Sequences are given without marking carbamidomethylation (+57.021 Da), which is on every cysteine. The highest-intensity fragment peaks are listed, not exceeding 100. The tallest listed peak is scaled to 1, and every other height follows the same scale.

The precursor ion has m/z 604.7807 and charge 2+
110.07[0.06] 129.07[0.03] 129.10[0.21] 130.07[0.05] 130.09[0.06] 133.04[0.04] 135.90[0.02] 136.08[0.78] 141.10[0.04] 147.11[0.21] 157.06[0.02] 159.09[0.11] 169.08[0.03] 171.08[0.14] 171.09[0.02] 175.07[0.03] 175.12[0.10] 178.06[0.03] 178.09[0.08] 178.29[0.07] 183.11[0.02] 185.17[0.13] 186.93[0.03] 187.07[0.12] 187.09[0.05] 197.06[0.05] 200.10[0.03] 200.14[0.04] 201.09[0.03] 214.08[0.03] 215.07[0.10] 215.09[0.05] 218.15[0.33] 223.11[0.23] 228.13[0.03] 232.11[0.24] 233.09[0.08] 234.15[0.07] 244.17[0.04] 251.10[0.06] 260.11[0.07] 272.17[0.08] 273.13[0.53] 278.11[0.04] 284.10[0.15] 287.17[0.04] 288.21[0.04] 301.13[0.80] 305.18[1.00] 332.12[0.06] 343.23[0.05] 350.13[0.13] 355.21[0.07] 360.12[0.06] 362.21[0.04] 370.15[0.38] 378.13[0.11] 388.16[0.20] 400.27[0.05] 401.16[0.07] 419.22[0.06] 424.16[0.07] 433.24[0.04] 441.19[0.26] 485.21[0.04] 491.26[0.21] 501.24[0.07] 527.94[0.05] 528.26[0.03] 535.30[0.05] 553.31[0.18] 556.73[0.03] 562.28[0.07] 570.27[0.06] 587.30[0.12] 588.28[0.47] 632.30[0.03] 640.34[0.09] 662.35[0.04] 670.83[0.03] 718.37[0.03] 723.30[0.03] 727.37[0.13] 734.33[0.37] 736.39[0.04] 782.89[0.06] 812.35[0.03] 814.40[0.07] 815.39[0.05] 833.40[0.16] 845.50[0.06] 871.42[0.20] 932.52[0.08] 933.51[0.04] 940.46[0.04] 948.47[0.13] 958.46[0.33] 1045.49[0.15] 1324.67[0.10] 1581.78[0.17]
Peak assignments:
147.11,y1 +K
218.15,y2 +A
355.21,y3 +H
553.31,y5 +PT
640.34,y6 +S
727.37,y7 +S
814.40,y8 +S
871.42,y9 +G
958.46,y10 +S
1045.49,y11 +S
251.10,b2 +YS
129.10,y1-H2O
130.09,y1-NH3
200.14,y2-H2O
535.30,y5-H2O
233.09,b2-H2O
223.11,a2
110.07,imm. H
136.08,imm. Y
Assignment: YSSGSSSPTHAK (almost certain, 99%)
Formula: C50H77N15O20
Calculated mass: 1207.5469 Da
Error: -0.1 ppm
Backbone bonds with an ion: 10 of 11
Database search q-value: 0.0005
Source protein: Claudin-11 (Cldn11, Q60771)
Protein positions: 192-203
Protein's organism: Mus musculus
Neutral mass: 1207.547 Da
Peptide ends: one end was not made by the enzyme

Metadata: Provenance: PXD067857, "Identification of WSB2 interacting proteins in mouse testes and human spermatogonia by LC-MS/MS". Species in the dataset: Homo sapiens and Mus musculus. Sample details: material: testis lysate; treatment: anti-WSB2 pull-down. Digestion was done with trypsin. The instrument in this experiment was Orbitrap Fusion Lumos. Peaks come from MaxQuant's processed lists, in which most multiply charged fragments are given as 1+.